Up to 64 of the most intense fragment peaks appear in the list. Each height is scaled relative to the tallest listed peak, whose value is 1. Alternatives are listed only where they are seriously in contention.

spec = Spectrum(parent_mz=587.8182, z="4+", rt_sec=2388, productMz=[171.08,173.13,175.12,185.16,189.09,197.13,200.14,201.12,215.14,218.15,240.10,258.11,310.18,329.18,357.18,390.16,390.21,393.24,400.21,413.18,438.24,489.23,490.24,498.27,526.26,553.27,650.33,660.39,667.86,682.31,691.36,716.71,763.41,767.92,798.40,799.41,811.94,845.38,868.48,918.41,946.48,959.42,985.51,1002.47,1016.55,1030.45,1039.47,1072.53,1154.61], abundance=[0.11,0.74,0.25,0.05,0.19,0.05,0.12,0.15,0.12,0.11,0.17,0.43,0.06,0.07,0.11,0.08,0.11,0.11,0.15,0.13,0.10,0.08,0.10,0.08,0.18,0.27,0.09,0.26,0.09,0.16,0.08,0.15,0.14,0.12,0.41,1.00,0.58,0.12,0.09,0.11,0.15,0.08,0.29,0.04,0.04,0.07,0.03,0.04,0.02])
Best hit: SLSTSHLPGLTTHNNKPFIQR (confidence 90%)
Chemical formula: C103H166N32O31 | Calculated mass: 2347.2397 Da | Precursor mass error: +1.7 ppm | Backbone bonds with an ion: 7 of 20 | Species: Mus musculus | Order not shown by the fragments: S1-L2, S3-H6, G9-H13, N14-K16, P17-Q20
Explained peaks: 175.12 -> y1, 660.39 -> y5, 1016.55 -> y8, 763.41 -> y13^2+, 811.94 -> y14^2+, 868.48 -> y15^2+, 716.71 -> y19^3+, 201.12 -> b2, 173.13 -> a2, 413.18 -> internal-STSH

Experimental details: In terms of species, the sample is from Mus musculus. Sample details: material: nuclear extract; extract: GFP-trap immunoprecipitate. Proteolytic enzyme: trypsin. Measured on Q Exactive HF-X (HCD).